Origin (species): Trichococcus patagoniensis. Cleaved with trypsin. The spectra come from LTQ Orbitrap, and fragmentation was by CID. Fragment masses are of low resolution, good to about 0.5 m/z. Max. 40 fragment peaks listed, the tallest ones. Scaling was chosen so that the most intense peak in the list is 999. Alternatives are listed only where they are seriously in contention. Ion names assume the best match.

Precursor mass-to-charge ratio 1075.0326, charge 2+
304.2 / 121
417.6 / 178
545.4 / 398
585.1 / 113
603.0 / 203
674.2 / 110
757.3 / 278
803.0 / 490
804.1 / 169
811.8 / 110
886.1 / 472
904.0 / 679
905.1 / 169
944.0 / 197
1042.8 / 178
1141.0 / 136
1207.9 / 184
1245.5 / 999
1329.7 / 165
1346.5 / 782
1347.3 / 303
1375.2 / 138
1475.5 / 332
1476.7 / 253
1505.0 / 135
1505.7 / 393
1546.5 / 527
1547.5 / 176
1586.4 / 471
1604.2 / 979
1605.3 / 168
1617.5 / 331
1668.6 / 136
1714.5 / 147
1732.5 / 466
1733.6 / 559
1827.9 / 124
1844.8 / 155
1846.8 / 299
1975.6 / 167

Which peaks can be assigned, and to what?
y2 = 304.2 | b6-H2O = 585.1 | b6 = 603.0 | b7 = 674.2 | y7 = 757.3 | b8 = 803.0 | b8 13C = 804.1 | y8 or b9-H2O = 886.1 | b9 = 904.0 | b9 13C = 905.1 | y11 = 1245.5 | y12 = 1346.5 | y12 13C = 1347.3 | y13 = 1475.5 | b14 = 1505.7 | y14 = 1546.5 | y14 13C = 1547.5 | b15-H2O = 1586.4 | y15 = 1617.5 | b17-H2O = 1714.5 | b17 = 1732.5 | b17 13C = 1733.6

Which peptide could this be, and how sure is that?
AAEM[Oxidation]IAAETPFDEIVGAIER
Certainty: 99%

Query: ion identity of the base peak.
The ion y11 accounts for m/z 1245.5: the last 11 residues (PFDEIVGAIER), charge 1+.

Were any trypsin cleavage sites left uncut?
There are none.